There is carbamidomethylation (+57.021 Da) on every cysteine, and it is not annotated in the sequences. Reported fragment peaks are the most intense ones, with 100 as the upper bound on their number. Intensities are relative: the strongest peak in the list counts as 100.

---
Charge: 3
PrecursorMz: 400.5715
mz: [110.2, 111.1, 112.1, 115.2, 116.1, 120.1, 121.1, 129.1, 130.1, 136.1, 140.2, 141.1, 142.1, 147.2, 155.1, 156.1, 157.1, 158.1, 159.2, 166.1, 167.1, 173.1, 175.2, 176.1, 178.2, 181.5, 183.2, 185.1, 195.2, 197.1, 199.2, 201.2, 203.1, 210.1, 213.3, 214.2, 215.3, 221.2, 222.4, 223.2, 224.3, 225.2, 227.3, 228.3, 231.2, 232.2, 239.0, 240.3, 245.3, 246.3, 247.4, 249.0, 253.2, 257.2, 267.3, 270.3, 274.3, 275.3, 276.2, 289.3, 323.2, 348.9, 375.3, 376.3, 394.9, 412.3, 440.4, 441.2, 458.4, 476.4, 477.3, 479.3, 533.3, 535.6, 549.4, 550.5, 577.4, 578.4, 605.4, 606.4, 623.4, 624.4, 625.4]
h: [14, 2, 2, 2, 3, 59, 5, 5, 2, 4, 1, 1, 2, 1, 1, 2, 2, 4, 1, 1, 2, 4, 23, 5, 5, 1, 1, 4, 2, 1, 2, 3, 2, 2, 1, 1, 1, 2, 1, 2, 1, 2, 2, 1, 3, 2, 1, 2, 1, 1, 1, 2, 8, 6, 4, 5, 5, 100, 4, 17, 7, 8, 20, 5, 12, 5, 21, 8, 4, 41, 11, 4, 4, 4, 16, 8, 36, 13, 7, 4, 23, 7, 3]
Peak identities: 175.2 y1 | 274.3 y2 | 375.3 y3 | 476.4 y4 | 623.4 y5 | 270.3 b2 | 440.4 b4 | 577.4 b5 | 289.3 b5^2 | 158.1 y1-17 | 458.4 y4-18 | 253.2 b2-17 | 394.9 p-18^3 | 110.2 H immonium | 120.1 F immonium | 376.3 y3 iso1 | 441.2 b4 iso1 | 477.3 y4 iso1 | 578.4 b5 iso1 | 624.4 y5 iso1
Rank 1: LRLGHFTTVR
Chance of being right: 0.99
Molecular formula: C54H90N18O13
Calculated monoisotopic mass: 1198.6935 Da
Precursor error: -0.7 ppm
Backbone bonds with an ion: 7 of 9

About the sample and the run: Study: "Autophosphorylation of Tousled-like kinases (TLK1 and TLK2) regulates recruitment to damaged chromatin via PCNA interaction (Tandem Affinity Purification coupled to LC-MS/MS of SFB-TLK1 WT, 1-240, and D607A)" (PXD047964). Source organism: Homo sapiens. Sample details: strain: HEK293T; material: cells; treatment: tandem affinity purification with SFB-TLK1 bait; extract: streptavidin and S-protein affinity purified complexes. The sample was digested using trypsin. The instrument used was Orbitrap Fusion Lumos. Fragments were measured at unit resolution, so match them within 0.5 m/z.